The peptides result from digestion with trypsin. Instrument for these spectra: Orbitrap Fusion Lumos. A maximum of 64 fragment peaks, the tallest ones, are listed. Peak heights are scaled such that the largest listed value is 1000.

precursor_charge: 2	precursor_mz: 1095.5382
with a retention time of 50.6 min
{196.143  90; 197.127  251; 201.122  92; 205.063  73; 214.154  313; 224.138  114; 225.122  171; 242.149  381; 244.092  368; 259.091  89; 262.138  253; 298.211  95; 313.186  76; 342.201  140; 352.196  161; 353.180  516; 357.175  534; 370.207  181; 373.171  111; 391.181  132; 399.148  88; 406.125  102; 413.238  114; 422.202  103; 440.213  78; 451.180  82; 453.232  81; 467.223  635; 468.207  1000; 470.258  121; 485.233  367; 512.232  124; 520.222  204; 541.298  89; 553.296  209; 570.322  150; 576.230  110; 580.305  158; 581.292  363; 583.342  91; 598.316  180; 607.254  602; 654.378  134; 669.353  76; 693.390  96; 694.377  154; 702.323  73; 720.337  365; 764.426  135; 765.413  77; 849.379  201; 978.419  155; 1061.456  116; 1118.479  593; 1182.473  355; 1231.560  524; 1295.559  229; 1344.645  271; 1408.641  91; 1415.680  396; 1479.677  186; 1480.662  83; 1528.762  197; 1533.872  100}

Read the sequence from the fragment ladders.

The precursor ion (m/z 1095.5382, charge 2+) has a neutral mass of 2189.062 Da.

y series (read from the C-terminus; start 19.018, water plus a proton):
y2 262.138: +243.120 = maybe D + K, or G + W, or R + S; order not shown
y3 391.181: +129.043 = E
y4 520.222: +129.041 = E
y5 607.254: +87.032 = S
y6 720.337: +113.083 = L/I
y7 849.379: +129.042 = E
y8 978.419: +129.040 = E
y10 1182.473: +204.054 = maybe G + M(+15.99); order not shown
y11 1295.559: +113.086 = L/I
y12 1408.641: +113.082 = L/I
y13 1479.677: +71.036 = A
From the last y ion up to MH+: 710.39 = unidentified residues

Reading the b ions from the N-terminus, with a proton (1.007) as the start:
b2 242.149: +241.142 = maybe L/I + Q; order not shown
b3 370.207: +128.058 = Q
b4 485.233: +115.026 = D
b5 598.316: +113.083 = L/I

b 598.316 plus y 1479.677 differs from the neutral mass plus two protons by 113.08 = L/I

So far the sequence reads [241.142 Da]QDLLALL[204.054 Da]EELSEE[243.120 Da], with masses in place of the unread parts. L = Leu or Ile.

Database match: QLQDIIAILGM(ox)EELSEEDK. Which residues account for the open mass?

241.142 = QL (calculated 241.143)
204.054 = GM(ox) (calculated 204.057)
243.120 = DK (calculated 243.122)
Peptide mass: 2189.077 Da (calculated).

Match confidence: very high
Matched peaks:
201.122 → internal LS
205.063 → internal GM(ox)
214.154 → a2
224.138 → b2-H2O
225.122 → b2-NH3
242.149 → b2
244.092 → internal QD
259.091 → internal EE
262.138 → y2
298.211 → internal IIA
342.201 → internal DII
352.196 → b3-H2O
353.180 → b3-NH3
357.175 → internal LQD
370.207 → b3
373.171 → y3-H2O
391.181 → y3
406.125 → internal M(ox)EE
413.238 → internal DIIA
467.223 → b4-H2O
468.207 → b4-NH3
470.258 → internal LQDI
485.233 → b4
520.222 → y4
570.322 → a5
580.305 → b5-H2O
581.292 → b5-NH3
598.316 → b5
607.254 → y5
693.390 → b6-H2O
694.377 → b6-NH3
702.323 → y6-H2O
720.337 → y6
764.426 → b7-H2O
765.413 → b7-NH3
849.379 → y7
978.419 → y8
1061.456 → y9-CH4SO
1118.479 → y10-CH4SO
1182.473 → y10
1231.560 → y11-CH4SO
1295.559 → y11
1344.645 → y12-CH4SO
1408.641 → y12
1415.680 → y13-CH4SO
1479.677 → y13
1528.762 → y14-CH4SO